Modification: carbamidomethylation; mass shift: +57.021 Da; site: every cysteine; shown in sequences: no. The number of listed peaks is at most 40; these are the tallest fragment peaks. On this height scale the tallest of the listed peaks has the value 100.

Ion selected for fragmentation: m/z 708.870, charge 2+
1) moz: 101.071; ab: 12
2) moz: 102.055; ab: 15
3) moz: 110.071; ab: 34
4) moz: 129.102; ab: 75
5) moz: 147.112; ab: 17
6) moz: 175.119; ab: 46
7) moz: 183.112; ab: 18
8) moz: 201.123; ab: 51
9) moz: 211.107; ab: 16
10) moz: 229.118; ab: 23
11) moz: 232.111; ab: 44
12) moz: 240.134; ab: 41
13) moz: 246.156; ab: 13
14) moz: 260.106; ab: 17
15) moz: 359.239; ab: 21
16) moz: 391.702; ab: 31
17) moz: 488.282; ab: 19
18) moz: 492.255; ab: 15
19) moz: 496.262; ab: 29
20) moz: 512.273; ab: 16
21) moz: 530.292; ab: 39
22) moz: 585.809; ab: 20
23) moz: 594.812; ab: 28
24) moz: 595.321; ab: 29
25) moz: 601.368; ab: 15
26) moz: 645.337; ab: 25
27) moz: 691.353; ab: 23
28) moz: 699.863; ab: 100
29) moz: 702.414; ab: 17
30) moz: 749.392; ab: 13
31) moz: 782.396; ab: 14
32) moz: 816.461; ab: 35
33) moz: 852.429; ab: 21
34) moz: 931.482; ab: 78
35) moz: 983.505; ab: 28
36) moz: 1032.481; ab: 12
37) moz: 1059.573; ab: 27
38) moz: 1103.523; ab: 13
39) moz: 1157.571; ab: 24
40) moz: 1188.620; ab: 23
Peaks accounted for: 699.863 parent-H2O++, 931.482 y(8), 201.123 a(2), 175.119 y(1), 530.292 y(9)++, 816.461 y(7), 594.812 y(10)++, 1059.573 y(9), 1188.620 y(10), 229.118 b(2), 359.239 y(3), 585.809 y(10)-H2O++, 488.282 y(4), 702.414 y(6), 211.107 b(2)-H2O, 601.368 y(5), 102.055 a(1), 246.156 y(2)
Rank 1: EVEKDNTLELAR (99%)
PTMs: none; Bond coverage: 10 of 11; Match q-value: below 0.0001; Observed mass: 1415.725 Da

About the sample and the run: Sample source (organism): Nasonia vitripennis. Proteolysis: trypsin. Instrument used: Q Exactive HF.